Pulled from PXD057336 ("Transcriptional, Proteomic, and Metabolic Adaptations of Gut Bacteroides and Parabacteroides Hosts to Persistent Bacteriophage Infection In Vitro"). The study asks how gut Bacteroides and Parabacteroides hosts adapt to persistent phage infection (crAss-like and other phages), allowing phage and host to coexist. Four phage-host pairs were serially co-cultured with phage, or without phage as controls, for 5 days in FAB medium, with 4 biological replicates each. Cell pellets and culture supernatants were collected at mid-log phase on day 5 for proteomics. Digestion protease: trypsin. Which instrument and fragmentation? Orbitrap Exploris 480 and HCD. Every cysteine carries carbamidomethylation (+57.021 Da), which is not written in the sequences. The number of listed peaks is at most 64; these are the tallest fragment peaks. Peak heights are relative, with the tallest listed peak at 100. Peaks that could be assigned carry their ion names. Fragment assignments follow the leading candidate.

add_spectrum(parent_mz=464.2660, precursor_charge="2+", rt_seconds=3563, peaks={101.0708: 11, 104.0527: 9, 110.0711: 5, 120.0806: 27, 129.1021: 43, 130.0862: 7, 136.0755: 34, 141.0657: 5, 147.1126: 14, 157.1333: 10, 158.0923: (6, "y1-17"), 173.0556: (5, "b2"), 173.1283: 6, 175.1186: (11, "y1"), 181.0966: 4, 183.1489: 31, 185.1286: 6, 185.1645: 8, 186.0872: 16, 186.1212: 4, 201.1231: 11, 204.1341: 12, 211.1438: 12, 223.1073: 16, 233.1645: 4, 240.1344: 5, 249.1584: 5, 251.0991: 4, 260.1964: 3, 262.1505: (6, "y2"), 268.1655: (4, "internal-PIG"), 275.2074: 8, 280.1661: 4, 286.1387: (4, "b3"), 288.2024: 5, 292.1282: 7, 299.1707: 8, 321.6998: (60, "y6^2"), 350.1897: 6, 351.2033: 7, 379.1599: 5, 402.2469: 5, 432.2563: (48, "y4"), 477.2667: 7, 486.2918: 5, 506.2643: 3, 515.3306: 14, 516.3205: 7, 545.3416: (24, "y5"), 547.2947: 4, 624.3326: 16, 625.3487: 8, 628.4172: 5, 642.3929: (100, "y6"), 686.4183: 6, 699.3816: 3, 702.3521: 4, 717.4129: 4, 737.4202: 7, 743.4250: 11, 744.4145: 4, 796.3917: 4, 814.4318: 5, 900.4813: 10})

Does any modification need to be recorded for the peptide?
None to report.

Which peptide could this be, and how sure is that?
GDIPIGISR 0.99

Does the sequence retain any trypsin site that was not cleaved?
Missed cleavages: none.

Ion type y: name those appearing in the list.
y1, y2, y4, y5 and y6.

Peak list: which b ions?
b2 and b3.